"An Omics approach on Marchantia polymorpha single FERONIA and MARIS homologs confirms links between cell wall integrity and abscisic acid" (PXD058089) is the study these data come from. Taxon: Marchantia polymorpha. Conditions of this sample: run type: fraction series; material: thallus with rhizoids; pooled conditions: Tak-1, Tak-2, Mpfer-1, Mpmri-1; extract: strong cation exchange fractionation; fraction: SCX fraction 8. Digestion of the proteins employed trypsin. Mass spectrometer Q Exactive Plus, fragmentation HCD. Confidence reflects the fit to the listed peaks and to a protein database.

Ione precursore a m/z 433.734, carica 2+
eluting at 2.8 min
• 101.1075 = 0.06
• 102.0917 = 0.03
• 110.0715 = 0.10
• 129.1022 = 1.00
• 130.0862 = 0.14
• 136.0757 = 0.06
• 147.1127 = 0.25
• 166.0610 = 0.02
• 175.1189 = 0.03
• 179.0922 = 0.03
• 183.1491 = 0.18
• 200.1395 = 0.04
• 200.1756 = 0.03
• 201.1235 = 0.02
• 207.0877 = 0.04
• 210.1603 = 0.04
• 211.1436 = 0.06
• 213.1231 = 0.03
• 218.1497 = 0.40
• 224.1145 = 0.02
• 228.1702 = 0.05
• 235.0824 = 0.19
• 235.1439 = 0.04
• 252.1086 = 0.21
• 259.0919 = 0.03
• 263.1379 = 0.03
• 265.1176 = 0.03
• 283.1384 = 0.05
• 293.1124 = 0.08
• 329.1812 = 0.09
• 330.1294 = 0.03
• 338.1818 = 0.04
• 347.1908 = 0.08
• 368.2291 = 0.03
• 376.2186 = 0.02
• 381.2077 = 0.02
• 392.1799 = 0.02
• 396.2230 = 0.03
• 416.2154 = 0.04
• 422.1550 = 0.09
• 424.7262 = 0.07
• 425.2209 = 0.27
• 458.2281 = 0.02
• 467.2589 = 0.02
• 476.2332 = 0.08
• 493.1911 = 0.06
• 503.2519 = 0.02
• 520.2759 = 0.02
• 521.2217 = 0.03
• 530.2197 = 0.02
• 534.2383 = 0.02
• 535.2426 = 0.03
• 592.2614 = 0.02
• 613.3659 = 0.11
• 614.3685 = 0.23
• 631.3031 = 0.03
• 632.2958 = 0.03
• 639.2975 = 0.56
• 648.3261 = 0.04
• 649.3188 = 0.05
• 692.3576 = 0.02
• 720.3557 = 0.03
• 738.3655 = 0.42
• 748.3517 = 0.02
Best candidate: KVYEEAK, probability 0.99
Calculated mass: 865.4545 Da; Share of listed intensity explained: 73%; Backbone bonds with an ion: 6 of 6; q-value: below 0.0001
What each peak is: 147.1127 = y1; 218.1497 = y2; 347.1908 = y3; 476.2332 = y4; 639.2975 = y5; 738.3655 = y6; 228.1702 = b2; 520.2759 = b4; 649.3188 = b5; 720.3557 = b6; 129.1022 = y1-H2O; 130.0862 = y1-NH3; 200.1395 = y2-H2O; 201.1235 = y2-NH3; 329.1812 = y3-H2O; 458.2281 = y4-H2O; 210.1603 = b2-H2O; 211.1436 = b2-NH3; 503.2519 = b4-NH3; 631.3031 = b5-H2O; 632.2958 = b5-NH3; 101.1075 = a1; 200.1756 = a2; 692.3576 = a6; 424.7262 = p-H2O++; 425.2209 = p-NH3++; 235.1439 = VY-CO internal; 259.0919 = EE internal; 263.1379 = VY internal; 265.1176 = YE-CO internal; 293.1124 = YE internal; 330.1294 = EEA internal; 392.1799 = VYE internal; 422.1550 = YEE internal; 493.1911 = YEEA internal; 521.2217 = VYEE internal; 136.0757 = Y immonium